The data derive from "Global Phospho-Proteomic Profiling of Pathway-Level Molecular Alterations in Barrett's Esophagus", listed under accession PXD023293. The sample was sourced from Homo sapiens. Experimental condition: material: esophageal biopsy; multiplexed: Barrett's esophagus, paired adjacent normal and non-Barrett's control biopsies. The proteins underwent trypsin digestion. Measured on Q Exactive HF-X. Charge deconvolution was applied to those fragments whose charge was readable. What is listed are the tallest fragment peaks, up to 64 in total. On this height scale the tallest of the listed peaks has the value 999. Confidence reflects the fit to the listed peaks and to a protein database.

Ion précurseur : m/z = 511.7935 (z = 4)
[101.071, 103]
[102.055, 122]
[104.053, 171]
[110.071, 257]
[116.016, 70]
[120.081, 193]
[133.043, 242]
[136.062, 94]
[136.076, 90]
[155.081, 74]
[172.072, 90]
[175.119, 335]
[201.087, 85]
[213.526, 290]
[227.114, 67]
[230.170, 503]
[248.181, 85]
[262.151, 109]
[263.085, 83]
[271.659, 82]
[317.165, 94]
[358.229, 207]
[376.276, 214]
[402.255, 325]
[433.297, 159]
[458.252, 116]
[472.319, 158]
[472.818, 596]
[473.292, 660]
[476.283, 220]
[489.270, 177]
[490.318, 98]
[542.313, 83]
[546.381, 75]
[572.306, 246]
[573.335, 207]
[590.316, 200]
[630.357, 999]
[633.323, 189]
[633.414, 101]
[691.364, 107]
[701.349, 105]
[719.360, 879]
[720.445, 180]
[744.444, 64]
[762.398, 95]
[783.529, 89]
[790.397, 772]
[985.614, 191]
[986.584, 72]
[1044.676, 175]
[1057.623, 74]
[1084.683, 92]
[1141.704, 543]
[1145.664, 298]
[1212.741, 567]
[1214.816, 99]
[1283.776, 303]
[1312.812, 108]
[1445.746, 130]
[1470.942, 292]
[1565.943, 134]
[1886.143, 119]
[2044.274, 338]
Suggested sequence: (tmt)-TAAC(cam)QAAGVAVK(tmt)PWR (prob. 99%)
Formula: C85[13C]8H152N24[15N]2O23S
Theoretical neutral mass: 2043.1453 Da
Precursor error: -0.2 ppm
Explained intensity: 30%
Backbone bonds with an ion: 10 of 14
Taxon: Homo sapiens
Measured neutral mass: 2043.145 Da
Residues the ladder does not order: T1-A2, A10-K12, P13-W14
Explained peaks: [(101.07, "imm. Q"), (133.04, "imm. C(cam)"), (175.12, "y1"), (230.17, "cleaved tag"), (402.26, "b2"), (458.25, "y3"), (473.29, "b3"), (633.32, "b4"), (985.61, "y6"), (1084.68, "y7"), (1141.70, "y8"), (1212.74, "y9"), (1283.78, "y10")]